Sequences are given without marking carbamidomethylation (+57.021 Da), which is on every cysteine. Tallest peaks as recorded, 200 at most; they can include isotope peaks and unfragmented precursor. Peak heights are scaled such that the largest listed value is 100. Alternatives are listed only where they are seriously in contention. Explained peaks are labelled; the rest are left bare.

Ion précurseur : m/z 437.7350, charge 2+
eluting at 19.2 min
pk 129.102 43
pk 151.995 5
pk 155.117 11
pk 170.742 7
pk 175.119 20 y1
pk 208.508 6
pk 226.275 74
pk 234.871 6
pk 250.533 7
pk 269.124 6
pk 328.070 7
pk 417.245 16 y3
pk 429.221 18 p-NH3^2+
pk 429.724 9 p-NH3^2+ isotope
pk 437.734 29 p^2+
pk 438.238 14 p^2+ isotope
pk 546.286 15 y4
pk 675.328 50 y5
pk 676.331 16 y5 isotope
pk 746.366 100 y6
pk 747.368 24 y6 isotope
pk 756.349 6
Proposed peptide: KAEELER - very strong, 99%
Modified residues: none | Formula: C36H63N11O14 | Intensity explained: 64% | Cleavages seen: 5 of 6 | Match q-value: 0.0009 | Precursor neutral mass: 873.455 Da

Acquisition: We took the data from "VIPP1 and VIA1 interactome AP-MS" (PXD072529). The study's record names Synechocystis sp. PCC 6803 and Chlamydomonas reinhardtii. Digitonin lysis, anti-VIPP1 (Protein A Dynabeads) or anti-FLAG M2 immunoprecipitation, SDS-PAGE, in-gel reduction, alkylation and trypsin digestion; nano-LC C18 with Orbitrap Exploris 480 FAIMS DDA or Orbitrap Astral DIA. Sample conditions: extract: co-immunoprecipitation eluate, in-gel trypsin digest. The proteins underwent trypsin digestion. Method used for fragmentation: HCD.